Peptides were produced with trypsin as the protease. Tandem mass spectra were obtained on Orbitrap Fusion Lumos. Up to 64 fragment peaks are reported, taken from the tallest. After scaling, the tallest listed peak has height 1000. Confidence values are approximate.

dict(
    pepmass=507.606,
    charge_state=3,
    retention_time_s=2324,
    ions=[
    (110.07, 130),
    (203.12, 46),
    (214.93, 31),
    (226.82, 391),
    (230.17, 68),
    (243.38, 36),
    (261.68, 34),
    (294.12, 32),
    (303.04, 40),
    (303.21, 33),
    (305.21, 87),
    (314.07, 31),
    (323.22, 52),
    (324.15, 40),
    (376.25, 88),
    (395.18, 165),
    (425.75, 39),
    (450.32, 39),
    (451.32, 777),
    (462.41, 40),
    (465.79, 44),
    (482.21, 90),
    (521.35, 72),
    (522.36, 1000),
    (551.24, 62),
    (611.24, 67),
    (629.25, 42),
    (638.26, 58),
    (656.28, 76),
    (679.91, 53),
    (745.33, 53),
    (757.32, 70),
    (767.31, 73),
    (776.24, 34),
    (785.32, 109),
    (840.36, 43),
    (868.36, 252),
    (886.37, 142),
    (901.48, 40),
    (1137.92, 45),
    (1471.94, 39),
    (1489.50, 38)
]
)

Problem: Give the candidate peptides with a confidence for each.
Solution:
* AWHSSSETIAK[+304.2071]: confident

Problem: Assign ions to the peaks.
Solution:
ion	m/z
y2	522.36
y1	451.32
b8-H2O	868.36
b3	395.18
b8	886.37
imm(H)	110.07
b7	785.32
b4	482.21
intact tag	305.21
b6	656.28
b7-H2O	767.31
a7	757.32
b5-H2O	551.24
b6-H2O	638.26
internal-WH	324.15
y2 2+	261.68

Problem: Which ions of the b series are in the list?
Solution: b3, b4, b6, b7 and b8.

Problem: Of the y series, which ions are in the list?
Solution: y1 and y2.

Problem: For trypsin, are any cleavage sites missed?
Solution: It has none.

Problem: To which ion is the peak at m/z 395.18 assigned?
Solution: m/z 395.18 is labelled b3, which refers to the first 3 residues (AWH), charge 1+.